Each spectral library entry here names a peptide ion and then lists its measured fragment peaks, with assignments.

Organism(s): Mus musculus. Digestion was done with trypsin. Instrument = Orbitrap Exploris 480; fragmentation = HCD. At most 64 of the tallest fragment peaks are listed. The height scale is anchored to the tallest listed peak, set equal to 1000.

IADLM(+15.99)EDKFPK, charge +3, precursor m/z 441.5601
147.1129 <392> = y1
157.1335 <460> = a2
185.1290 <223> = b2
187.0717 <136> = internal AD
201.1229 <555> = internal DL-CO
207.1130 <260>
215.1395 <196>
226.1553 <260> = y2-H2O
229.1188 <198> = internal DL
244.1651 <1000> = y2
262.9026 <112>
300.1575 <194> = b3
359.7050 <115>
391.2348 <356> = y3
455.7227 <399> = y7(2+)
471.7579 <133>
480.2654 <271> = y8-CH4SO(2+)
504.2842 <148>
512.2633 <521> = y8(2+)
513.6384 <126>
519.3345 <278> = y4
528.2772 <213>
537.7752 <199> = y9-CH4SO(2+)
538.2781 <215> = y9-CH4SO(2+) 13C
540.7776 <591>
569.7737 <250> = y9(2+)
573.2980 <389> = y10-CH4SO(2+)
596.2911 <287> = y10-H2O(2+)
603.2744 <153>
605.2943 <667> = y10(2+)
613.3509 <125>
631.3257 <235>
634.3546 <261> = y5
667.2765 <129>
678.3584 <150>
763.3992 <548> = y6
829.4035 <164>
846.4377 <458> = y7-CH4SO
910.4389 <387> = y7
959.5298 <146>
966.4312 <175>
1366.8229 <129>
Reliability: 0.99

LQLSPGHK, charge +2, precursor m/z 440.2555
101.0713 <118> = immonium Q
102.0550 <429>
110.0622 <130>
110.0711 <1000> = immonium H
110.0797 <84>
129.0922 <107>
129.1020 <503> = y1-H2O
130.0870 <111> = y1-NH3
131.1181 <154>
136.0765 <136>
138.4284 <78>
147.1133 <281> = y1
157.1342 <82>
159.0770 <77>
165.0228 <69>
175.1190 <95>
180.1023 <144>
195.0871 <168>
196.8160 <76>
234.1434 <140>
242.1502 <226> = b2
294.1579 <110>
296.1353 <176>
395.2047 <91>
438.2464 <313> = y4
495.1844 <100>
503.2046 <139>
503.6946 <123>
515.2602 <129>
517.1935 <211>
525.2742 <95> = y5
559.7393 <106>
638.3594 <283> = y6
734.3839 <98>
749.3931 <111> = y7-NH3
896.3331 <106>
Reliability: 0.98

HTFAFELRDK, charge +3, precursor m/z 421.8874
136.0759 <480>
143.1185 <546>
147.1132 <400> = y1
161.7146 <191>
171.1137 <346>
173.1282 <240>
201.1234 <242>
229.8774 <185>
239.1168 <254> = b2
283.1444 <205>
372.2130 <271>
457.2226 <275> = b4
472.2878 <957>
493.7727 <208>
531.3205 <443> = y4
532.6883 <214>
557.8182 <200>
571.3572 <385>
660.3716 <532> = y5
672.4001 <1000>
717.4008 <232>
725.4226 <244>
743.4446 <405>
807.4408 <375> = y6
831.4867 <255>
Reliability: 0.99

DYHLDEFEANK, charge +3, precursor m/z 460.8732
147.1133 <241> = y1
173.1286 <1000>
175.1200 <63>
176.1071 <217>
186.0893 <47>
191.0129 <49>
201.1233 <803>
207.1124 <103>
217.1338 <55>
221.1287 <170>
226.1199 <119>
229.1186 <147>
231.1136 <56>
233.1294 <182>
244.1287 <62> = y2-NH3
249.1249 <121>
251.1527 <77>
261.1566 <151> = y2
272.1722 <76>
275.2083 <88>
332.1942 <151> = y3
359.0303 <119>
366.1794 <70>
388.2910 <82>
416.1556 <153> = b3
429.0888 <96>
443.2292 <137> = y4-H2O
444.2259 <81>
491.2783 <115>
499.7740 <63>
505.2469 <344>
517.2888 <71>
529.2489 <61>
550.2740 <63>
591.3377 <74>
644.2642 <99> = b5
663.3445 <61>
686.3926 <115>
702.4531 <83>
749.3719 <214>
773.3129 <246> = b6
831.4918 <150>
912.4337 <273>
920.3834 <72> = b7
932.5311 <274>
1033.6051 <97>
1335.3739 <59>
Reliability: 0.99

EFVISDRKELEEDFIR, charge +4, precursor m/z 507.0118
159.0936 <81>
175.1194 <210> = y1
175.7680 <64>
183.1122 <86>
185.1653 <260>
199.1811 <261>
201.1231 <562>
213.1597 <75>
219.1503 <67>
227.1749 <130>
229.1195 <112>
231.1125 <417>
233.1628 <86>
249.1238 <168> = a2
251.1494 <93>
259.1069 <106> = b2-H2O
271.3314 <67>
275.1768 <79>
288.2042 <166> = y2
435.2730 <310> = y3
459.2859 <80>
487.2585 <85>
512.9274 <189> = y12(3+)
513.2675 <199>
544.9546 <217>
545.2812 <80>
550.3007 <190> = y4
550.6206 <415> = y13(3+)
551.2940 <270>
564.3568 <82>
570.2940 <107>
583.9806 <117>
622.3587 <471>
668.3479 <89>
679.3437 <269> = y5
722.3708 <152>
725.3745 <89> = y11(2+)
736.3983 <120>
759.8873 <174> = y12-H2O(2+)
768.8842 <1000> = y12(2+)
770.4018 <124>
785.4132 <566>
786.3868 <360>
808.3867 <148> = y6
825.4300 <207> = y13(2+)
825.9313 <256> = y13(2+) 13C
874.9681 <87> = y14(2+)
899.4825 <190>
1184.6736 <96>
Reliability: 0.99